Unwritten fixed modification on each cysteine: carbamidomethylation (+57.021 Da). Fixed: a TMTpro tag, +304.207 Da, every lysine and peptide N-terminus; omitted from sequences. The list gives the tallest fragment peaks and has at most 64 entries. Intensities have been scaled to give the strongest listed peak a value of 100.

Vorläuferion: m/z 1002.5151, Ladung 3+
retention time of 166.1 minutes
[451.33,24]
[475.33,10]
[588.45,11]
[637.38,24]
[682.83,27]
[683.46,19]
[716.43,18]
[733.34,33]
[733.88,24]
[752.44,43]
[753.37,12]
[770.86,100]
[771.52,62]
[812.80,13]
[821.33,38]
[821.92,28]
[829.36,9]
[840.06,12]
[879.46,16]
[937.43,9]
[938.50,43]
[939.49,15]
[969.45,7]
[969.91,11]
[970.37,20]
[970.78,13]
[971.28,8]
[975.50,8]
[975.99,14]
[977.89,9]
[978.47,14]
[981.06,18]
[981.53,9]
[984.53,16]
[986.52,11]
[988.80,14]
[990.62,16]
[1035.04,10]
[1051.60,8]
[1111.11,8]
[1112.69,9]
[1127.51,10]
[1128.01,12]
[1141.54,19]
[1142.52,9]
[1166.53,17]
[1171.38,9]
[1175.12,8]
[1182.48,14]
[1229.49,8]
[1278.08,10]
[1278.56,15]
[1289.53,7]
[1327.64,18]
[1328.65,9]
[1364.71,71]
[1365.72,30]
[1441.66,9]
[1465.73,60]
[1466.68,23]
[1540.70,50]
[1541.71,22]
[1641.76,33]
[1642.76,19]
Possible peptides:
- GILQYDM[Oxidation]WNVTPTDLWDWK (99%)
Modified residues: oxidation on M7 | Monoisotopic mass: 3004.5290 Da | Error: -1.8 ppm | Intensity explained: 67% | Taxon: Homo sapiens | Residues whose order the peaks leave open: G1-I2, D6-M7, P12-T13
Assigned peaks: 451.33 [y1]; 475.33 [b2]; 588.45 [b3]; 637.38 [y2]; 682.83 [y8^2+]; 716.43 [b4]; 733.34 [y9^2+]; 752.44 [y3]; 753.37 [y3 isotope]; 770.86 [b10^2+]; 821.33 [b11^2+]; 840.06 [y11^2+]; 879.46 [b5]; 938.50 [y4]; 939.49 [y4 isotope]; 978.47 [b14^2+]; 1051.60 [y5]; 1128.01 [b16^2+]; 1141.54 [b7]; 1142.52 [b7 isotope]; 1166.53 [y6]; 1278.56 [b18^2+]; 1327.64 [b8]; 1328.65 [b8 isotope]; 1364.71 [y8]; 1365.72 [y8 isotope]; 1441.66 [b9]; 1465.73 [y9]; 1466.68 [y9 isotope]; 1540.70 [b10]; 1541.71 [b10 isotope]; 1641.76 [b11]; 1642.76 [b11 isotope]

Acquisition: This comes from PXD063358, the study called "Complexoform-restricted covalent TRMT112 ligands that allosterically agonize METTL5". The origin of the sample is Homo sapiens. Experimental condition: strain: Ramos; material: cells; extract: streptavidin enrichment of probe-labelled proteins (protein-directed ABPP); method: TMT multiplex, MS3, Orbitrap; multiplexed conditions: DMSO or competitors FWG-1A, FWG-1B, FWG-2A, FWG-2B (50 µM, 3 h) followed by alkyne probes FWG-3A, FWG-3B, FWG-4A, FWG-4B (10 µM, 1 h); fraction: 09. The sample was digested using trypsin. Which fragmentation method? CID. Fragments were measured at unit resolution, so match them within 0.5 m/z.